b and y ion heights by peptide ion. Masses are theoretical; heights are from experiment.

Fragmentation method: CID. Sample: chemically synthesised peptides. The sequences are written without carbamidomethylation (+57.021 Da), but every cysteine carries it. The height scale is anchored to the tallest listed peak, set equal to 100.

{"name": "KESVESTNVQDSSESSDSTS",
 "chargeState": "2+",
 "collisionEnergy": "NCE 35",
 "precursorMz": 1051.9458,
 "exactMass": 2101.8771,
 "productMz": [974.479,1129.413,1102.537,1217.564,1520.671,999.425,1304.596,1001.354,875.411,761.368,1530.604,905.385,1228.481,1342.524,573.288,886.327,1391.629,948.901,1607.703,1659.646,583.221,799.295,660.320,1443.572,712.263,1694.735,444.245,1809.762,496.189,1845.747,804.355,847.871,1758.715,345.177],
 "I": [100,64,54,42,34,24,24,22,21,20,19,18,16,16,15,15,15,14,14,11,10,9,8,8,6,6,5,5,3,3,2,2,2,1],
 "label": ["b9","y11","b10","b11","b14","b19²⁺","b12","y10","b8","b7","y15","b17²⁺","y12","y13","b5","y9","b13","b18²⁺","b15","y16","y6","y8","b6","y14","y7","b16","b4","b17","y5","y18","b15²⁺","b16²⁺","y17","b3"]}

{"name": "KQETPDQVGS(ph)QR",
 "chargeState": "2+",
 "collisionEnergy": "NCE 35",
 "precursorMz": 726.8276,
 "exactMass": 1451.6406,
 "productMz": [699.331,966.404,662.780,487.251,869.351,1067.452,926.458,303.178,626.266,386.203,470.176,527.197,534.229,435.179,639.772,257.161,827.389,1196.494,1150.478,754.324,483.706,584.304,983.479,1278.536,350.169,377.666],
 "I": [100,70,45,44,37,36,31,29,28,26,22,21,14,12,12,11,10,9,8,7,6,6,6,6,4,1],
 "label": ["b6","y8","y11²⁺","b4","y7","y9","b8","y2","y5","b3","y3","y4","y9²⁺","y7²⁺","b11²⁺","b2","b7","y10","b10","y6","y8²⁺","b5","b9","b11","b6²⁺","y6²⁺"]}

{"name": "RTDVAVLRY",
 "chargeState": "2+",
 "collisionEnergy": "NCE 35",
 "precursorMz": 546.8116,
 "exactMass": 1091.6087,
 "productMz": [456.275,720.440,373.183,642.357,755.441,321.682,936.515,621.372,835.467,451.266,472.251,258.156,182.081,311.190,338.182],
 "I": [100,94,85,30,24,18,15,12,12,9,9,6,3,3,3],
 "label": ["b8²⁺","y6","b3","b6","b7","b6²⁺","y8","y5","y7","y3","b4","b2","y1","y5²⁺","y2"]}

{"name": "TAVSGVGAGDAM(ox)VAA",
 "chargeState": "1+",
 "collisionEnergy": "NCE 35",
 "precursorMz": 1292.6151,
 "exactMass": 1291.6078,
 "productMz": [1132.530,1203.567,778.340,1033.462,1021.462,934.430,815.389,1120.530,886.427,721.319,877.408,650.281,643.341],
 "I": [100,82,44,37,29,24,20,18,13,10,8,7,6],
 "label": ["b13","b14","y9","b12","y12","y11","b10","y13","b11","y8","y10","y7","b8"]}

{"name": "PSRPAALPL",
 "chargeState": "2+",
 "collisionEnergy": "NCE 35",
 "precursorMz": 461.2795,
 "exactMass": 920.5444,
 "productMz": [229.155,395.732,693.404,580.320,342.239,347.206,438.246,581.366,341.193,185.092,509.283,824.499],
 "I": [100,69,61,20,17,11,9,9,6,2,2,1],
 "label": ["y2","b8²⁺","b7","b6","y3","b7²⁺","b4","y6","b3","b2","b5","y8"]}

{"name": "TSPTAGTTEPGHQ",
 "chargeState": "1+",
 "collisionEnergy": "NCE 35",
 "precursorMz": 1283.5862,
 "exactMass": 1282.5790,
 "productMz": [1137.517,1095.506,438.210,826.369,897.406,846.384,668.300,769.348,1000.458,567.252,1182.539,998.454],
 "I": [100,71,61,21,11,9,7,4,4,3,3,2],
 "label": ["b12","y11","y4","y8","y9","b9","y6","y7","b11","y5","y12","y10"]}

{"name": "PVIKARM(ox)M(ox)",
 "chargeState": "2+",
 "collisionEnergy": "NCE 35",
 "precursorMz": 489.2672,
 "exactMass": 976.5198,
 "productMz": [391.207,540.227,668.322,197.128,781.406,406.744,440.741,812.481,166.053,310.213,438.307,665.446,469.190,880.474,313.089,509.345,334.665],
 "I": [100,72,67,63,61,51,49,37,34,33,27,24,20,17,7,6,4],
 "label": ["y6²⁺","y4","y5","b2","y6","b7²⁺","y7²⁺","b7","y1","b3","b4","b6","y3","y7","y2","b5","y5²⁺"]}

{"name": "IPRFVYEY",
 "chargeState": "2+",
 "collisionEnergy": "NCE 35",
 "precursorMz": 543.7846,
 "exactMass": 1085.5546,
 "productMz": [905.488,453.248,776.445,613.382,182.081,487.243,474.187,973.478,311.124,876.425,367.245,388.726,514.314,720.324,211.144],
 "I": [100,65,59,40,34,22,13,11,8,5,4,4,3,3,2],
 "label": ["b7","b7²⁺","b6","b5","y1","y7²⁺","y3","y7","y2","y6","b3","b6²⁺","b4","y5","b2"]}

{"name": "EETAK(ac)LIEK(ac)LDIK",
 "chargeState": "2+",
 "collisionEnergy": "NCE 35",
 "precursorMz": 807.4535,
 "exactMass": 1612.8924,
 "productMz": [787.456,1013.624,900.540,658.413,1239.683,375.224,1183.730,678.411,488.308,1467.794,714.367,1354.710,827.451,1126.599,956.494,601.283,260.197,1355.814,592.368,1254.767,431.177,627.887,360.140,414.229],
 "I": [100,82,79,34,32,31,27,24,20,18,17,16,15,15,12,11,10,9,8,8,3,3,1,1],
 "label": ["y6","y8","y7","y5","b10","y3","y9","y11²⁺","y4","b12","b6","b11","b7","b9","b8","b5","y2","y11","y9²⁺","y10","b4","y10²⁺","b3","b7²⁺"]}